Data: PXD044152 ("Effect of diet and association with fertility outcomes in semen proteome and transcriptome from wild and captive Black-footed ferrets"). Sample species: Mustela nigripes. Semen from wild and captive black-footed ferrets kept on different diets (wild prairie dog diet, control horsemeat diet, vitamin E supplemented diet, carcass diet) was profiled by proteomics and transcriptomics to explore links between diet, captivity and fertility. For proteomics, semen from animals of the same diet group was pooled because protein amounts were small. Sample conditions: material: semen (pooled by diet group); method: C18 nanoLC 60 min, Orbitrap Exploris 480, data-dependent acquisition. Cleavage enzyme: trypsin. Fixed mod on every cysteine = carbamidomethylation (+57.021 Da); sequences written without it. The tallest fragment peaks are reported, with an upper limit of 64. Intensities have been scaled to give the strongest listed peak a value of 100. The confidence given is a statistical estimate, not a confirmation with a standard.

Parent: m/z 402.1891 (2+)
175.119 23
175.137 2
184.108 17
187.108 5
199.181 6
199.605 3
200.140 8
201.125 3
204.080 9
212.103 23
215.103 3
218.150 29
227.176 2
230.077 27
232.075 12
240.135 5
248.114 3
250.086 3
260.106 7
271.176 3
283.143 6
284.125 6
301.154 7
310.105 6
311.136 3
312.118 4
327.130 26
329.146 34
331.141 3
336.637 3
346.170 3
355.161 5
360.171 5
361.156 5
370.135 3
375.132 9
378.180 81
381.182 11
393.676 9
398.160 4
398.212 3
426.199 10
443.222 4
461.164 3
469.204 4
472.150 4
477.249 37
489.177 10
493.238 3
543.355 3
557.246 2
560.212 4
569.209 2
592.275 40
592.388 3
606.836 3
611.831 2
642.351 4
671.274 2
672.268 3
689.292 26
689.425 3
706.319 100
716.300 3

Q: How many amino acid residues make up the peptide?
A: It contains 7 residues.

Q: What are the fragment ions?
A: 218.150 y2 +AK, 378.180 y3 +C, 477.249 y4 +V, 592.275 y5 +D, 706.319 y6 +N, 212.103 b2 +PN, 327.130 b3 +D, 426.199 b4 +V, 200.140 y2-H2O, 201.125 y2-NH3, 360.171 y3-H2O, 361.156 y3-NH3, 689.292 y6-NH3, 310.105 b3-NH3, 184.108 a2, 393.676 parent-NH3++, 187.108 internal DV-CO, 204.080 internal CA-CO, 215.103 internal DV, 230.077 internal ND, 232.075 internal CA, 260.106 internal VC, 329.146 internal NDV, 331.141 internal VCA, 375.132 internal DVC, 489.177 internal NDVC

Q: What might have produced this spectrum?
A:
1) PNDVCAK, probability 99%